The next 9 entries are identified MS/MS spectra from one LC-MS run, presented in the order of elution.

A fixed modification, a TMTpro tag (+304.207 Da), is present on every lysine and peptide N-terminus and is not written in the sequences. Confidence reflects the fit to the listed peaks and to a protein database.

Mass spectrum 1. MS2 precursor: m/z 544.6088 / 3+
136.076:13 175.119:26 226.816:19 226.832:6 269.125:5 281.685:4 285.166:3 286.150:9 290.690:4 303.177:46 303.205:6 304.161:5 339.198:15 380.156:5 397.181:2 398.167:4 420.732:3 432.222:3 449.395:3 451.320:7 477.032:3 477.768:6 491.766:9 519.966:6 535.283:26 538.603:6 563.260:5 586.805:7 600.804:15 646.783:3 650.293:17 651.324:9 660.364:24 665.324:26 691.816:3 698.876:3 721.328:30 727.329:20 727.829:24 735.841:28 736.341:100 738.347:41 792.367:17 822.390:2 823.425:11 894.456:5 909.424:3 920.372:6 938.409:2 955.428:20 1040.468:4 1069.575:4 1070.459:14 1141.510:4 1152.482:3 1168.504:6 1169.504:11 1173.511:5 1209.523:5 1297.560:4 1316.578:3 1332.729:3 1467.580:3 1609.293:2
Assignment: TRDYAASMEQR - 99%
Mods: only the fixed ones
Precursor error: -0.7 ppm
Matched intensity: 48%
Stretches of unproven order: T1-R2
Fragment matches:
175.12	y1 +R
303.18	y2 +Q
432.22	y3 +E
563.26	y4 +M
650.29	y5 +S
721.33	y6 +A
792.37	y7 +A
955.43	y8 +Y
1070.46	y9 +D
281.69	b2²⁺ +TR
339.20	b3²⁺ +D
420.73	b4²⁺ +Y
491.77	b6²⁺ +AA
535.28	b7²⁺ +S
600.80	b8²⁺ +M
665.32	b9²⁺ +E
285.17	y2-H2O
286.15	y2-NH3
938.41	y8-NH3
1209.52	y10-NH3
660.36	b3-NH3
823.43	b4-NH3
894.46	b5-NH3
538.60	p-H2O³⁺
136.08	Imm-Y

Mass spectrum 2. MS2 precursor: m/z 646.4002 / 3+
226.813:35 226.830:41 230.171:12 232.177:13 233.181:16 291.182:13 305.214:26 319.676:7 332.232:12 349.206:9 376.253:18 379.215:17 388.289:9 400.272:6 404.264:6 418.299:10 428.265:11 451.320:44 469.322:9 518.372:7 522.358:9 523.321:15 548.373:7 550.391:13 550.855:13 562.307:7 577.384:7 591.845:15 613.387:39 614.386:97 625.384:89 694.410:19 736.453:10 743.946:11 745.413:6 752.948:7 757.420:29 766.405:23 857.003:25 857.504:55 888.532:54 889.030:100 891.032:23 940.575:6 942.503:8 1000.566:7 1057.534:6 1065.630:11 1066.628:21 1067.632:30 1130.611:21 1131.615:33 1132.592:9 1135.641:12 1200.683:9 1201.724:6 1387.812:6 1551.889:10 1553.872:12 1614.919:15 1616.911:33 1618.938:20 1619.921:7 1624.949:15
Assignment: KLSYTGEVK - 90%
Mods: only the fixed ones
Precursor error: -1.4 ppm
Matched intensity: 14%
Stretches of unproven order: L2-S3, G6-E7
Fragment matches:
451.32	y1 +K
550.39	y2 +V
736.45	y4 +GE
1000.57	y6 +YT
1200.68	y8 +LS
469.32	b3²⁺ +KLS
550.86	b4²⁺ +Y
1387.81	b7 +TGE
694.41	b7²⁺
743.95	b8²⁺ +V
591.85	y8-H2O²⁺
305.21	intact tag

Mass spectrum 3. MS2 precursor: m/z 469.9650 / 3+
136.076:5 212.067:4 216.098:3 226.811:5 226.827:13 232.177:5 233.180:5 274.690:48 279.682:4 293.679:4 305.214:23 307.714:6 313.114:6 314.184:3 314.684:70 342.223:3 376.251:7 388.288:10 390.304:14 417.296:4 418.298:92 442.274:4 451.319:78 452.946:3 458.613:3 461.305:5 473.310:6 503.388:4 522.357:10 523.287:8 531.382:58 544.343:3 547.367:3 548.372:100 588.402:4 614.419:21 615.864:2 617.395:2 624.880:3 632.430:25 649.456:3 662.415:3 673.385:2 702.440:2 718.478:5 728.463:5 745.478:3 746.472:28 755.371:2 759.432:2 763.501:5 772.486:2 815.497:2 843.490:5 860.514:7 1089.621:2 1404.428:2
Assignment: LLTNNPK - 99%
Mods: only the fixed ones
Precursor error: -0.8 ppm
Matched intensity: 69%
Stretches of unproven order: none
Fragment matches:
451.32	y1 +K
548.37	y2 +P
274.69	y2²⁺
662.42	y3 +N
418.30	b1 +L
531.38	b2 +L
632.43	b3 +T
746.47	b4 +N
860.51	b5 +N
759.43	y4-NH3
614.42	b3-H2O
728.46	b4-H2O
843.49	b5-NH3
390.30	a1
503.39	a2
718.48	a4
216.10	int TN
305.21	intact tag

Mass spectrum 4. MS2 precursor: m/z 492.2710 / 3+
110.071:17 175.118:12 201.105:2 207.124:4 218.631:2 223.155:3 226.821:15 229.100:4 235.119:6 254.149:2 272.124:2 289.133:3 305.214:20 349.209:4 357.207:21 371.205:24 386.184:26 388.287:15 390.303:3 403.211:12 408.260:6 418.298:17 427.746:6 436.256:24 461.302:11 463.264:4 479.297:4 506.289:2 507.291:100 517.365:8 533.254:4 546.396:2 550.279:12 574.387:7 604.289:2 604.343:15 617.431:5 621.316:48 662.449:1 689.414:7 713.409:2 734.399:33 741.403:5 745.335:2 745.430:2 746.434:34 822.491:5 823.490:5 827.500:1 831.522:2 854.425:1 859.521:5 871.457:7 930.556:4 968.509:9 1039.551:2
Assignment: MAPHIAFPMR - 99%
Mods: only the fixed ones
Precursor error: +0.2 ppm
Matched intensity: 69%
Stretches of unproven order: P8-M9
Fragment matches:
175.12	y1 +R
403.21	y3 +PM
550.28	y4 +F
621.32	y5 +A
734.40	y6 +I
871.46	y7 +H
968.51	y8 +P
1039.55	y9 +A
436.26	b1 +M
507.29	b2 +A
604.34	b3 +P
741.40	b4 +H
371.21	b4²⁺
427.75	b5²⁺ +I
463.26	b6²⁺ +A
289.13	y2-NH3
386.18	y3-NH3
533.25	y4-NH3
604.29	y5-NH3
854.43	y7-NH3
408.26	a1
479.30	a2
713.41	a4
201.11	int PM-CO
207.12	int PH-CO
229.10	int PM
235.12	int PH
110.07	Imm-H
305.21	intact tag

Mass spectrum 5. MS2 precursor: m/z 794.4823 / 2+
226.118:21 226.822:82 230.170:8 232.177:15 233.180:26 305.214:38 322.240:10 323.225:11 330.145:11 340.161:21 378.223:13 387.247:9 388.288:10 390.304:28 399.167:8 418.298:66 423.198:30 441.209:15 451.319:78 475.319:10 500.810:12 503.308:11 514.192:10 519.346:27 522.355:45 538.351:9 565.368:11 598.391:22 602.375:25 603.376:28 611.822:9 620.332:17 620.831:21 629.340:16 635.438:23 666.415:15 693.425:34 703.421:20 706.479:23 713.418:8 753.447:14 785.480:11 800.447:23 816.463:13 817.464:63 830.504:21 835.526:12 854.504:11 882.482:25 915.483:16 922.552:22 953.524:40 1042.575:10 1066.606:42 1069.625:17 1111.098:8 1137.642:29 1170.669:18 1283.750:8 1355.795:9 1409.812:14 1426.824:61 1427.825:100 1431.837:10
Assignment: LTFSEALAK - 99%
Mods: only the fixed ones
Precursor error: -1.8 ppm
Matched intensity: 38%
Stretches of unproven order: none
Fragment matches:
451.32	y1 +K
522.36	y2 +A
635.44	y3 +L
706.48	y4 +A
835.53	y5 +E
922.55	y6 +S
1069.63	y7 +F
1170.67	y8 +T
418.30	b1 +L
519.35	b2 +T
666.42	b3 +F
753.45	b4 +S
882.48	b5 +E
953.52	b6 +A
1066.61	b7 +L
1137.64	b8 +A
390.30	a1
785.48	p-H2O²⁺
305.21	intact tag

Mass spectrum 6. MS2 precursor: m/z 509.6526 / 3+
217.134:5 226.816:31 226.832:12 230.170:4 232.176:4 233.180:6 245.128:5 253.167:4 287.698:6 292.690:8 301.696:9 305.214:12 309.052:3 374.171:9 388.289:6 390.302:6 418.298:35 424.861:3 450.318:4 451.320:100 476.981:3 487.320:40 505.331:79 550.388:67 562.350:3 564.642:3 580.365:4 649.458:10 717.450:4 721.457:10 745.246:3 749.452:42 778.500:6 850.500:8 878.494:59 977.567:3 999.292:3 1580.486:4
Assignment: ISPFEVVK - 99%
Mods: only the fixed ones
Precursor error: -0.4 ppm
Matched intensity: 80%
Stretches of unproven order: P3-F4
Fragment matches:
451.32	y1 +K
550.39	y2 +V
649.46	y3 +V
778.50	y4 +E
418.30	b1 +I
505.33	b2 +S
749.45	b4 +PF
878.49	b5 +E
977.57	b6 +V
487.32	b2-H2O
390.30	a1
721.46	a4
850.50	a5
217.13	int PF-CO
245.13	int PF
374.17	int PFE
305.21	intact tag

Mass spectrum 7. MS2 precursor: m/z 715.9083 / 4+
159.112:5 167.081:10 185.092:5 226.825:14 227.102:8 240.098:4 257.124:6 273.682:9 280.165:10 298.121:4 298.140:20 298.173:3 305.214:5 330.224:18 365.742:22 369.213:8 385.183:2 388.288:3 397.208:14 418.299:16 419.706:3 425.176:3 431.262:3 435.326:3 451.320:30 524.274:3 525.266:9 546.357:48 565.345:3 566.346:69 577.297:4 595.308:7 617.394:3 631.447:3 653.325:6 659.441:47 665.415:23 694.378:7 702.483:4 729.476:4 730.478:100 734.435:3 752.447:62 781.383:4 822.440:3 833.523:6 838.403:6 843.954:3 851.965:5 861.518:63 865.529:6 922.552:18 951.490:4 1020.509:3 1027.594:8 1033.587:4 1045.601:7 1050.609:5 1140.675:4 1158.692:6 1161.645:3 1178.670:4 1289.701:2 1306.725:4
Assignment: LQLAMPSLPEAVQQQGISVDK - 99%
Mods: only the fixed ones
Precursor error: +0.6 ppm
Matched intensity: 81%
Stretches of unproven order: P6-S7, P9-V12
Fragment matches:
451.32	y1 +K
566.35	y2 +D
665.42	y3 +V
752.45	y4 +S
865.53	y5 +I
922.55	y6 +G
1050.61	y7 +Q
1178.67	y8 +Q
1306.73	y9 +Q
851.97	y13²⁺
418.30	b1 +L
546.36	b2 +Q
659.44	b3 +L
730.48	b4 +A
861.52	b5 +M
1045.60	b7 +PS
1158.69	b8 +L
734.44	y4-H2O
1033.59	y7-NH3
1161.65	y8-NH3
1289.70	y9-NH3
1027.59	b7-H2O
1140.68	b8-H2O
631.45	a3
702.48	a4
833.52	a5
167.08	int PS-H2O
185.09	int PS
227.10	int PE
257.12	int QQ
298.14	int PEA
385.18	int QQQ
397.21	int PEAV
524.27	int PSLPE
525.27	int PEAVQ
595.31	int PSLPEA
653.33	int PEAVQQ
305.21	intact tag

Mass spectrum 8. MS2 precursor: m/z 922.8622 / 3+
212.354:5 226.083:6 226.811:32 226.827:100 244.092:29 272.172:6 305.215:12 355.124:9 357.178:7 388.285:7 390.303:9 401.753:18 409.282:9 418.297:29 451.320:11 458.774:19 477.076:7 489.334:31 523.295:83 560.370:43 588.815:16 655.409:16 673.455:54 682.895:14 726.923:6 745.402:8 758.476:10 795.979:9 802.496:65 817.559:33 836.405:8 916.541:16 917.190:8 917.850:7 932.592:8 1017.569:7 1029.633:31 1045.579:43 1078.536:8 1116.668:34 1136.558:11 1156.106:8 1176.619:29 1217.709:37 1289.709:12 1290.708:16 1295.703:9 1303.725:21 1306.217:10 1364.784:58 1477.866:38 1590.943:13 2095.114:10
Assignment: LAALENEMIIFTSPDLKPR - 99%
Mods: only the fixed ones
Precursor error: +0.0 ppm
Matched intensity: 62%
Stretches of unproven order: L16-K17, P18-R19
Fragment matches:
272.17	y2 +PR
817.56	y4 +LK
409.28	y4²⁺
932.59	y5 +D
1029.63	y6 +P
1116.67	y7 +S
1217.71	y8 +T
1364.78	y9 +F
682.90	y9²⁺
1477.87	y10 +I
1590.94	y11 +I
795.98	y11²⁺
418.30	b1 +L
489.33	b2 +A
560.37	b3 +A
673.46	b4 +L
802.50	b5 +E
916.54	b6 +N
1045.58	b7 +E
1176.62	b8 +M
1289.71	b9 +I
390.30	a1
917.19	p-NH3³⁺
226.08	int EN-H2O
244.09	int EN
357.18	int LEN
758.48	int PDLK
305.22	intact tag
1290.71	b9 iso1
Likely also present: EEWSLEGLNNSLAQSFGFK, 3+, precursor 922.15. Ions: y1 451.32, y3 655.41, b4 836.41, y6 1017.57, b6 1078.54

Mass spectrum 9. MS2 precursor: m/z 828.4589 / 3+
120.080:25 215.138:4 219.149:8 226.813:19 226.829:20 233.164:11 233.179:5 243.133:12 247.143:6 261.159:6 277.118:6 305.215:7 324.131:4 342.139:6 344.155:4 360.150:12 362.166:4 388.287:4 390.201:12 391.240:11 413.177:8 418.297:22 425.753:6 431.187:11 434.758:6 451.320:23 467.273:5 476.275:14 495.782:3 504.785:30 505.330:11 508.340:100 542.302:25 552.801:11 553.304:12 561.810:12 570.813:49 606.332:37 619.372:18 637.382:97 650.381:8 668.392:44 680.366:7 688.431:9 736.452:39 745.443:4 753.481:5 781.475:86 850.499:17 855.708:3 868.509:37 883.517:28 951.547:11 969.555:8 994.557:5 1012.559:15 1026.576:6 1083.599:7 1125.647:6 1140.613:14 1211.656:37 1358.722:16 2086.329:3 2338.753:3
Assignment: ISYISTGGGAFLEFVEGK - 99%
Mods: only the fixed ones
Precursor error: -2.3 ppm
Matched intensity: 69%
Stretches of unproven order: none
Fragment matches:
451.32	y1 +K
508.34	y2 +G
637.38	y3 +E
736.45	y4 +V
883.52	y5 +F
1012.56	y6 +E
1125.65	y7 +L
418.30	b1 +I
505.33	b2 +S
668.39	b3 +Y
781.48	b4 +I
868.51	b5 +S
969.56	b6 +T
1026.58	b7 +G
1083.60	b8 +G
1140.61	b9 +G
1211.66	b10 +A
1358.72	b11 +F
619.37	y3-H2O
994.56	y6-H2O
650.38	b3-H2O
850.50	b5-H2O
951.55	b6-H2O
753.48	a4
215.14	int LE-CO
219.15	int FV-CO
233.16	int FL-CO
243.13	int LE
247.14	int FV
261.16	int FL
277.12	int EF
390.20	int FLE
120.08	Imm-F
305.22	intact tag

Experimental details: Enzyme: trypsin. Instrument for these spectra: Orbitrap Fusion Lumos.